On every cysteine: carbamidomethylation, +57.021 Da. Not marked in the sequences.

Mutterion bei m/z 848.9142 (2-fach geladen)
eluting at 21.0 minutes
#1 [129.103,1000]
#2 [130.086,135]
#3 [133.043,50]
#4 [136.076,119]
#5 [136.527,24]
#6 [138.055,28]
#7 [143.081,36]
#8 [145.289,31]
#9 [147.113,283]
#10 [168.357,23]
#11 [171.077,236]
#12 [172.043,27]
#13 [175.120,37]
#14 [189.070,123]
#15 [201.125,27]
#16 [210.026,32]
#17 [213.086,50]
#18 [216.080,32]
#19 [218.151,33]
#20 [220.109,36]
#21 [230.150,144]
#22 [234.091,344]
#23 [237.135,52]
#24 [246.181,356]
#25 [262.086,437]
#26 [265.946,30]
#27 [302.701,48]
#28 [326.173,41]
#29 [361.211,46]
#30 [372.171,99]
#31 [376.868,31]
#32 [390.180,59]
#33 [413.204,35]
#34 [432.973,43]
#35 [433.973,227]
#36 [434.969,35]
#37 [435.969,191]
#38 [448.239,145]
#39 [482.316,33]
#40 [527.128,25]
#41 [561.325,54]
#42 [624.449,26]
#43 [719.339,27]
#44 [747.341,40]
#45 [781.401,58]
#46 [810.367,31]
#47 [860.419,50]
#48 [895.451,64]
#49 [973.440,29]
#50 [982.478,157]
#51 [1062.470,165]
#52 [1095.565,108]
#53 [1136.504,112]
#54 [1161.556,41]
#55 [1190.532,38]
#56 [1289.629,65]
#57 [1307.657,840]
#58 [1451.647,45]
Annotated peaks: 147.113 y1 +K, 246.181 y2 +V, 361.211 y3 +D, 448.239 y4 +S, 561.325 y5 +I, 781.401 y7 +GY, 895.451 y8 +N, 982.478 y9 +S, 1095.565 y10 +L, 1307.657 y12 +PD, 262.086 b2 +CT, 390.180 b3 +K, 973.440 b9, 1136.504 b10 +Y, 1451.647 b13 +ISD, 129.103 y1-H2O, 130.086 y1-NH3, 1289.629 y12-H2O, 372.171 b3-H2O, 133.043 a1, 234.091 a2, 201.125 int. LS, 213.086 int. PD, 230.150 int. TK, 326.173 int. PDL, 413.204 int. PDLS, 136.076 immonium Y
Best candidate: CTKPDLSNGYISDVK, probability 0.99
Modifications: only the fixed ones | Monoisotopic mass: 1695.8138 Da | Precursor mass error: +0.0 ppm | Organism: Homo sapiens

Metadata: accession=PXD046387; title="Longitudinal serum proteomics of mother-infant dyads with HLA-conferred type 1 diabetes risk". Taxon: Homo sapiens. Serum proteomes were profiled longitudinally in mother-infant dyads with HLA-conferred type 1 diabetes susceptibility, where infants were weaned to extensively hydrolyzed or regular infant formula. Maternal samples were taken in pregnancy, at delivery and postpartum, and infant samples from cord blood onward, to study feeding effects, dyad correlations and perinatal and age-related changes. Serum diluted in 8 M urea, reduced (DTT), alkylated (IAA), trypsin digested, SepPak desalted; 500 ng on EASY-nLC 1200 with 40 cm C18 column, Q Exactive HF, data-dependent top-15 HCD. The sample: material: serum; clinical group: HLA-conferred type 1 diabetes risk. Protease for the digest: trypsin. Measured on Q Exactive HF (HCD).